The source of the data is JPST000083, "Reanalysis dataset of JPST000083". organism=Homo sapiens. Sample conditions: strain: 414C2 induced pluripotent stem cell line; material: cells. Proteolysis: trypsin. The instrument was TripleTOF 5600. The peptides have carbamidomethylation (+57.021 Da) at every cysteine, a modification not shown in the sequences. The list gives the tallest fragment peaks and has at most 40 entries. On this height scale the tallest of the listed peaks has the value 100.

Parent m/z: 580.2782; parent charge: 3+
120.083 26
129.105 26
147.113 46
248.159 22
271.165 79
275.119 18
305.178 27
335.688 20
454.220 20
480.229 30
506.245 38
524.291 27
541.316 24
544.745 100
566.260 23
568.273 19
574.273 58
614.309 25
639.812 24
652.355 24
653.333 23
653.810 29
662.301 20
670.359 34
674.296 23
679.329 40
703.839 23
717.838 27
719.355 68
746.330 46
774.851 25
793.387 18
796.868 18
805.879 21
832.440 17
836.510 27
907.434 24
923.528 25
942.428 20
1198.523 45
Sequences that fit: {"RRLDECEEAFQGTK": "99%"}
Monoisotopic mass: 1737.8104 Da | Mass error: +1.3 ppm | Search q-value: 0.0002 | Order not shown by the fragments: R1-D4, C6-E7, A9-Q11
Peaks accounted for:
147.113  y1
248.159  y2
305.178  y3
1198.523  y10
541.316  b4
271.165  b4²⁺
670.359  b5
335.688  b5²⁺
480.229  b7²⁺
544.745  b8²⁺
717.838  b11²⁺
746.330  b12²⁺
796.868  b13²⁺
524.291  b4-NH3
652.355  b5-H2O
653.333  b5-NH3
942.428  b7-NH3
574.273  p-H2O³⁺
120.083  imm F